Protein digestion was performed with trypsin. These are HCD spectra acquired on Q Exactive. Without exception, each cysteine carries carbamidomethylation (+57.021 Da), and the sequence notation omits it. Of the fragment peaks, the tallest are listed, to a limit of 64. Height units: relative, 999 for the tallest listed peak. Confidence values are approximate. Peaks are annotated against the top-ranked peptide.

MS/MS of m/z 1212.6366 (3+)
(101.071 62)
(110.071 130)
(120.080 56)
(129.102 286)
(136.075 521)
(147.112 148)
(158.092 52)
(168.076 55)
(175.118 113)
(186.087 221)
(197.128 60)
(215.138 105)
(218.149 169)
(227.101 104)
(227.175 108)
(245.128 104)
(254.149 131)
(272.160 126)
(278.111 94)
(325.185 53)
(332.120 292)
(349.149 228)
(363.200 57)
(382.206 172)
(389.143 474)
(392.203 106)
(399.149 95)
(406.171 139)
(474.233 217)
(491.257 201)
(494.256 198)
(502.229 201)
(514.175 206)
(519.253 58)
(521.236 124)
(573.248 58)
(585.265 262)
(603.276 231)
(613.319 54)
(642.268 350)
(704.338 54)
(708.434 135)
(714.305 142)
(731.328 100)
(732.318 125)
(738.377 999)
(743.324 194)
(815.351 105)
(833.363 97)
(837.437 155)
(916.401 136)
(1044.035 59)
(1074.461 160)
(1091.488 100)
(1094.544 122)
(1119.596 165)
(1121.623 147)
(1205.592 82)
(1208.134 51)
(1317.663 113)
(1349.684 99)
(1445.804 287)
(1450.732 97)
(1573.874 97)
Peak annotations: y6 at 738.377 | immonium Y at 136.075 | b4-NH3 at 389.143 | internal PEGDDK at 642.268 | b3-NH3 at 332.120 | y14 at 1445.804 | y1-H2O at 129.102 | b6-NH3 at 603.276 | b3 at 349.149 | b2 at 186.087 | internal PEGDD at 514.175 | a5 at 491.257 | b5-NH3 at 502.229 | y4 at 494.256 | internal PGAVG at 382.206 | y2 at 218.149 | y7 at 837.437 | y1 at 147.112 | y10 at 1121.623 | b4 at 406.171 | internal GLT-H2O at 254.149 | internal GLT at 272.160 | b7-NH3 at 732.318 | internal PFFE at 521.236 | y21^2+ at 1094.544 | b13-H2O at 1317.663 | internal IL at 227.175 | internal LT at 215.138 | internal PE at 227.101 | internal PF at 245.128 | b7-H2O at 731.328 | b11-H2O at 1091.488 | y15 at 1573.874 | b8-NH3 at 833.363 | internal PEGD at 399.149 | internal GYG at 278.111 | a1 at 101.071 | internal VP at 197.128 | y20^2+ at 1044.035 | b5 at 519.253 | immonium F at 120.080 | b2-H2O at 168.076 | internal PGAV at 325.185 | a2 at 158.092
Proposed peptides:
  QGYGLTETTSAILITPEGDDKPGAVGKVVPFFEAK, 90%
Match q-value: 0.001; Observed mass: 3634.888 Da; Order not shown by the fragments: Q1-G2, T6-I14, P16-D20, P22-V25, G26-V28, P30-F31, F32-E33